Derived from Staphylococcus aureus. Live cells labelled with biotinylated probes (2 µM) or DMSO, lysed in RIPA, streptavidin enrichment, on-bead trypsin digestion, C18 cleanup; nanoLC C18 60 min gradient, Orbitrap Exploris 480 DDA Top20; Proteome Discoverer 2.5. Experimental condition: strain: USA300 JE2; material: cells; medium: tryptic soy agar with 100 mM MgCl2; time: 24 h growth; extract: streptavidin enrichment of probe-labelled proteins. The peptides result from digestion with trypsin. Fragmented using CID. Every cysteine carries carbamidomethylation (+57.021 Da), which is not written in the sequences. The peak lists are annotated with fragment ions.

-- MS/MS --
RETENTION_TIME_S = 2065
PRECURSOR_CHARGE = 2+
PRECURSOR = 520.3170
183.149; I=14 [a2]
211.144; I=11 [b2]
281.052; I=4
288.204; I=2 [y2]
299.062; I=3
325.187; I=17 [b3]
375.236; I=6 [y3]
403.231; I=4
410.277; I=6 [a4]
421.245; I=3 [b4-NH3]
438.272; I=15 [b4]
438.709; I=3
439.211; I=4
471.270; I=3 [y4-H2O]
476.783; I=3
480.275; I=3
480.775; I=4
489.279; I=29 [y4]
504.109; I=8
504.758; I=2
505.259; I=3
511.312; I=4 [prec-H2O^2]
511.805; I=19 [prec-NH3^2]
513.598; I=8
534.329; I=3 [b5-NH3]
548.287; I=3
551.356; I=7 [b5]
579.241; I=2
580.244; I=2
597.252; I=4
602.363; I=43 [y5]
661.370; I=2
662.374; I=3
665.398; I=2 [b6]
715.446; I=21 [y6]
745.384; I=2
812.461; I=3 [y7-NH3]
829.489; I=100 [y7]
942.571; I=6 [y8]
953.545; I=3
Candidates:
  PINLLNSLR (0.99)
Modified residues: none
Chemical formula: C46H82N14O13
Calculated mass: 1038.6186 Da
Mass error: +0.8 ppm
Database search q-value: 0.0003
Protein match: Phosphoribosylformylglycinamidine synthase subunit PurL (purL, P65900)
Protein's organism: Staphylococcus aureus
Observed mass: 1038.619 Da
Order not fixed by the main ion series: L8-R9